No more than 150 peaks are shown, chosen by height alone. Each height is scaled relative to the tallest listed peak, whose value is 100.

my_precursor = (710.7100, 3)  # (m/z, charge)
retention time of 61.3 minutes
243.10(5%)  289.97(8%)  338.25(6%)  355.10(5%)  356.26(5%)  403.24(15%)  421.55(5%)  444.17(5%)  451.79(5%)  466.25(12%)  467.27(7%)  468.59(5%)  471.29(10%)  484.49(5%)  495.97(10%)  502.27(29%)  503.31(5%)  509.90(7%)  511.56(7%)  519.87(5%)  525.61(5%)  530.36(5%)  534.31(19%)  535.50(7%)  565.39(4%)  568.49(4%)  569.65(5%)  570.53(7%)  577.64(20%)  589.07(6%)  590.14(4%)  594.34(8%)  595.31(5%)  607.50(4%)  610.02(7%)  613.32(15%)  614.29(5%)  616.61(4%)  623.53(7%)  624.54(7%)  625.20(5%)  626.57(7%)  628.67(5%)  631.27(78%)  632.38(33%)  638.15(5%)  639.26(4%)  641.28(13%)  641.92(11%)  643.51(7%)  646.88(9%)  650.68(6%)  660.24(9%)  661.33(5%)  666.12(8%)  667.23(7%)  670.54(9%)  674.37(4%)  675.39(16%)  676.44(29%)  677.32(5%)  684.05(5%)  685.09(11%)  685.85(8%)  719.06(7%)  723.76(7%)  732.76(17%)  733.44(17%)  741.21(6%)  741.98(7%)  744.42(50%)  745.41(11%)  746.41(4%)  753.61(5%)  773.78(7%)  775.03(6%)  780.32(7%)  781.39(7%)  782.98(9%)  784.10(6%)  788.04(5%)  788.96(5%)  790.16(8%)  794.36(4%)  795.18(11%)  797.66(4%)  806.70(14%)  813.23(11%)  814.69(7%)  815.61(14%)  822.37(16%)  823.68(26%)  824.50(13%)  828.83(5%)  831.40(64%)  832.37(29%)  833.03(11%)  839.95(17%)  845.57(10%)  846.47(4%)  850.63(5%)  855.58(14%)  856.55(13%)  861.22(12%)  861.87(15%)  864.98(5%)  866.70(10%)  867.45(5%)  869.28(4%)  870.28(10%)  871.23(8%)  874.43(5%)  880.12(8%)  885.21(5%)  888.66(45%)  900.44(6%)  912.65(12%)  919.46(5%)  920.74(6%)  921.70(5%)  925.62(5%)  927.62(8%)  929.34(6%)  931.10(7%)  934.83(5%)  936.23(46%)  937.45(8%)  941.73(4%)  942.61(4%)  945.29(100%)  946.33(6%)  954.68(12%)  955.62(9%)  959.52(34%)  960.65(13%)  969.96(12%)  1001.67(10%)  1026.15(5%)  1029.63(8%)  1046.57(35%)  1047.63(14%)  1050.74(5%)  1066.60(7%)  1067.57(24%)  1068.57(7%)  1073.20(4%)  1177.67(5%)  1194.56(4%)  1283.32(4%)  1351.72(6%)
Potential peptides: {"QLLEKVQNMSQSIEVLDR": "almost certain, 99%"}
Calculated mass: 2129.1151 Da
Bonds covered: 11 of 17
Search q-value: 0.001
Peak labels:
y(3)	403.24
y(4)	502.27
y(5)	631.27
y(6)	744.42
y(7)	831.40
y(8)	959.52
y(9)	1046.57
y(10)	1177.67
y(15) 2+	888.66
y(16) 2+	945.29
y(17) 2+	1001.67
y(5)-H2O	613.32
y(16)-H2O 2+	936.23
b(3)-NH3	338.25
b(4)-H2O	466.25
b(5)-H2O	594.34
b(9)-NH3	1067.57
b(12)-H2O 2+	685.09
b(15)-H2O 2+	855.58
y(4) isotope	503.31
y(5) isotope	632.38
y(6) isotope	745.41
y(7) isotope	832.37
y(8) isotope	960.65
y(9) isotope	1047.63
b(9)-NH3 isotope	1068.57

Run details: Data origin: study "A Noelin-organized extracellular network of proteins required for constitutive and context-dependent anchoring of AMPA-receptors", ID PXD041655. The study covers Mus musculus and Rattus norvegicus. Peptides were generated by digestion with trypsin. The technique used to fragment the peptides was CID. Fragment masses are of low resolution, good to about 0.5 m/z.